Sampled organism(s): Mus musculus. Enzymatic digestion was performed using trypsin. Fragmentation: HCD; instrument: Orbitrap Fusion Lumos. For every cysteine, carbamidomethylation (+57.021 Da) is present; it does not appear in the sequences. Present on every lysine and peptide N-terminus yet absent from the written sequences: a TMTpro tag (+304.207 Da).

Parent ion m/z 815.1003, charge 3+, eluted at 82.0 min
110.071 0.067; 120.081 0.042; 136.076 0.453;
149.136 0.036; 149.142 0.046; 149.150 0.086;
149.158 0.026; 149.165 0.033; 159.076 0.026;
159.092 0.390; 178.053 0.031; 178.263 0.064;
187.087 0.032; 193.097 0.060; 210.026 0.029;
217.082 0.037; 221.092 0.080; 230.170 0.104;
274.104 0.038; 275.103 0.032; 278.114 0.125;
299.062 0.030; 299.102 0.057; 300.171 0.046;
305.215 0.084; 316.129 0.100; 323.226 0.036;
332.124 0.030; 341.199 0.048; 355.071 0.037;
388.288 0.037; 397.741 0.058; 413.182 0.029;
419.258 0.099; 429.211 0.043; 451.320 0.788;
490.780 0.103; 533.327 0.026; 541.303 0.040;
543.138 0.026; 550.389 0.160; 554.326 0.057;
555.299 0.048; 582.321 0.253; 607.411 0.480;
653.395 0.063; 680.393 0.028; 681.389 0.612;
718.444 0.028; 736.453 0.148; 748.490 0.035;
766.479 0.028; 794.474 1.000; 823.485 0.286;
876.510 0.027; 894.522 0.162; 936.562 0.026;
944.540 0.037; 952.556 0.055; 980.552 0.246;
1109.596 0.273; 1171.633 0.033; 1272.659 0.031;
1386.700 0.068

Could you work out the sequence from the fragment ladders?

Precursor m/z 815.1003 at 3+ works out to 2442.279 Da neutral mass.

Here is the y series, read from the C-terminus and starting from water plus a proton (19.018):
y1 451.320: +432.302 = K(+304.21)
y2 550.389: +99.069 = V
y3 607.411: +57.022 = G
y4 736.453: +129.042 = E
y5 823.485: +87.032 = S
y6 894.522: +71.037 = A
y ion 1171.633: +277.111 = possibly N + Y
Whole peptide (MH+) minus the last y ion: 1271.65 = a gap, left open

We read the b series from the N-terminus, starting from a proton (1.007):
b1 419.258: +418.251 = N with the terminal +304.21
b2 582.321: +163.063 = Y
b3 681.389: +99.068 = V
b4 794.474: +113.085 = L/I
b5 980.552: +186.078 = W
b6 1109.596: +129.044 = E
b7 1272.659: +163.063 = Y
b ion 1386.700: +114.041 = perhaps N, or G + G

Joining the ladders at b 1386.700 and y 894.522: 163.07 = Y

So far the sequence reads NYVLWEY<114.041>YASEGVK, with masses in place of the unread parts. Leu and Ile weigh the same, so both are written L.

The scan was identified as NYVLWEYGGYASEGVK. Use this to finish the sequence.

The gap of 114.041 is GG, calculated 114.043.
The whole peptide comes to 2442.272 Da, against 2442.279 measured.

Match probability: 99%
What each peak is: 794.474 [b4], 451.320 [y1], 681.389 [b3], 607.411 [y3], 136.076 [imm. Y], 159.092 [imm. W], 823.485 [y5], 1109.596 [b6], 582.321 [b2], 980.552 [b5], 894.522 [y6], 550.389 [y2], 736.453 [y4], 278.114 [int YGG], 316.129 [int WE], 419.258 [b1], 305.215 [cleaved tag], 221.092 [int YG], 1386.700 [b9], 653.395 [a3], 193.097 [int YG-CO], 554.326 [a2], 952.556 [a5], 300.171 [int LW], 429.211 [int LWE], 274.104 [int SEG], 217.082 [int SE], 1171.633 [y9], 1272.659 [b7], 718.444 [y4-H2O], 766.479 [a4], 876.510 [y6-H2O], 159.076 [int AS]